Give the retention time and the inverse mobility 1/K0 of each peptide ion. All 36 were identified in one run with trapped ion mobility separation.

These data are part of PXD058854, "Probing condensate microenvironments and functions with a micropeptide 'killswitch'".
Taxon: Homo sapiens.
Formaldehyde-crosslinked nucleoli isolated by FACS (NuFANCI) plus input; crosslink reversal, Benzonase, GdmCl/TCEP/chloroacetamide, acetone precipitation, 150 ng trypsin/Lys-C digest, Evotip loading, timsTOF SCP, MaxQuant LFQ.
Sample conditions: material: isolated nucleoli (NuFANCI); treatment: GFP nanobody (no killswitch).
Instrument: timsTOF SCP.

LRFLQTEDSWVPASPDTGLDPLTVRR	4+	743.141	48.0	0.973
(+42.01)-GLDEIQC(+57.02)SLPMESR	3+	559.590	31.6	0.791
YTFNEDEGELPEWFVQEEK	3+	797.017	49.8	0.990
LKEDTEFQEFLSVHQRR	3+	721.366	34.0	0.953
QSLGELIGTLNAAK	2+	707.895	46.0	0.994
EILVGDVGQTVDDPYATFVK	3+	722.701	48.5	0.931
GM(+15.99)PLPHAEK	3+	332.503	16.9	0.677
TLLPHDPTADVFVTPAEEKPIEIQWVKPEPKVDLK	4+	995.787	47.4	1.153
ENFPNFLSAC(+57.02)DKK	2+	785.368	36.0	1.036
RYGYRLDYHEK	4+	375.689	15.2	0.700
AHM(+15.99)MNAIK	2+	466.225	11.2	0.802
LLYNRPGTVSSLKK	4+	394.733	19.5	0.721
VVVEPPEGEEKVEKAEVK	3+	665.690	21.4	0.892
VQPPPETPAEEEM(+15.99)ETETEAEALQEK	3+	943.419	38.3	1.092
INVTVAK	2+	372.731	17.3	0.709
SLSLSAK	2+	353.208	17.4	0.702
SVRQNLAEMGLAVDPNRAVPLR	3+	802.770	40.2	1.048
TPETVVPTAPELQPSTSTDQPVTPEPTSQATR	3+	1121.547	38.0	1.166
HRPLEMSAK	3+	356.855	11.6	0.707
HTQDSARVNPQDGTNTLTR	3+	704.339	14.8	0.890
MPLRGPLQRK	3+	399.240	16.4	0.686
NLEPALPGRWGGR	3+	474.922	32.9	0.805
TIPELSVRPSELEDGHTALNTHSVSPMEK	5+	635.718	37.4	0.928
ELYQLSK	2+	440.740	21.3	0.769
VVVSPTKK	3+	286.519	11.2	0.655
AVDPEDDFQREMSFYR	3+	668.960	40.0	0.877
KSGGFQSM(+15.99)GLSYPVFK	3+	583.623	41.4	0.824
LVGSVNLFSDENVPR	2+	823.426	41.9	1.071
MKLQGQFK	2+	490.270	17.2	0.836
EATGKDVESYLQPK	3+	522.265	26.3	0.798
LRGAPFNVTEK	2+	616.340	23.3	0.901
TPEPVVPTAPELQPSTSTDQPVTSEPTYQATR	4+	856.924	39.3	1.040
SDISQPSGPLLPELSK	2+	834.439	40.8	1.067
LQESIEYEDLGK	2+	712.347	29.8	0.976
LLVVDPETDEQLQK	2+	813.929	35.3	1.042
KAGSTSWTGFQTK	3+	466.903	21.6	0.726